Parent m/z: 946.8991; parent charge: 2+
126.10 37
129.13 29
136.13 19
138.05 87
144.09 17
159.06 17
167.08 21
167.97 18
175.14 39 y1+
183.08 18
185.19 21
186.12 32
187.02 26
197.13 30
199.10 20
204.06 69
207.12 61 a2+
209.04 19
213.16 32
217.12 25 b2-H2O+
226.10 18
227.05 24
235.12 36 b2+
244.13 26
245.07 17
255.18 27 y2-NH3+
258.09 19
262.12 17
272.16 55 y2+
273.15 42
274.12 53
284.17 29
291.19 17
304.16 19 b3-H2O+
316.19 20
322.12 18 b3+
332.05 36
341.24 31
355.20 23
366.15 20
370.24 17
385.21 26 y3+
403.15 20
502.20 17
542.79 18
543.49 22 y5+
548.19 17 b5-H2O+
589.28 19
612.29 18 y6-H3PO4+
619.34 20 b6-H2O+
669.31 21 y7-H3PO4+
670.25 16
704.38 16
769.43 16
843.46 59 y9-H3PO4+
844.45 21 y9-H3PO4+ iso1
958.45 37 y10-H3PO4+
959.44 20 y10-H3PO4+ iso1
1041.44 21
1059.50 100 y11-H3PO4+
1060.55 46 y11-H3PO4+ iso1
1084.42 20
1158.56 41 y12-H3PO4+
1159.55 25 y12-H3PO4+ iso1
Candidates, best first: {"SFSEDAVTDSSGS[+79.9663]GTLPR": 0.70, "SFSEDAVTDSS[+79.9663]GSGTLPR": 0.15, "SFSEDAVTDS[+79.9663]SGSGTLPR": 0.10}
Protein: Inverted formin-2 (Inf2, Q0GNC1)
Protein's organism: Mus musculus

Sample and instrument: Sample: Mus musculus. MS/MS acquired on Orbitrap Fusion Lumos. MS2 resolution: low (0.5 m/z tolerance).